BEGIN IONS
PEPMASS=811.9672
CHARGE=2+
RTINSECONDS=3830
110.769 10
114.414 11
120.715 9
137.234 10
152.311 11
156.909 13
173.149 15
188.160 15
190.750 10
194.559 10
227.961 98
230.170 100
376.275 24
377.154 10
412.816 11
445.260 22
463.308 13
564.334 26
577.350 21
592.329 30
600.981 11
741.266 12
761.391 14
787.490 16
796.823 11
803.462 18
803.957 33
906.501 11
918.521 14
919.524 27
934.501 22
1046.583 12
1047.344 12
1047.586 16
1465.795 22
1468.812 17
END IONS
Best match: (tmt)-TNFINNLGGSK(tmt)
Reliability: 99%
PTMs: a TMT 6/10/11-plex tag on the N-terminus and a TMT 6/10/11-plex tag on K11; Molecular formula: C66[13C]8H121N17[15N]2O21; Matched intensity: 35%; Cleavages seen: 6 of 10; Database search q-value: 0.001; Protein match: Nicastrin (Nct, Q9VC27); Taxon: Drosophila melanogaster
Annotated peaks: 230.170 -> cleaved tag; 376.275 -> y(1); 445.260 -> b(2); 463.308 -> y(2); 564.334 -> a(3); 577.350 -> y(4); 592.329 -> b(3); 918.521 -> y(7); 1046.583 -> b(7)

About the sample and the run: The material is from Drosophila melanogaster. Recorded for this sample: material: embryos; time: 18-24 h after egg laying; extract: anti-HA immunoprecipitation; mixed conditions: BRWD3-HA IP and Oregon-R control IP, 3 replicates each. The peptides come from proteins digested with trypsin. Which instrument and fragmentation? Orbitrap Fusion and HCD.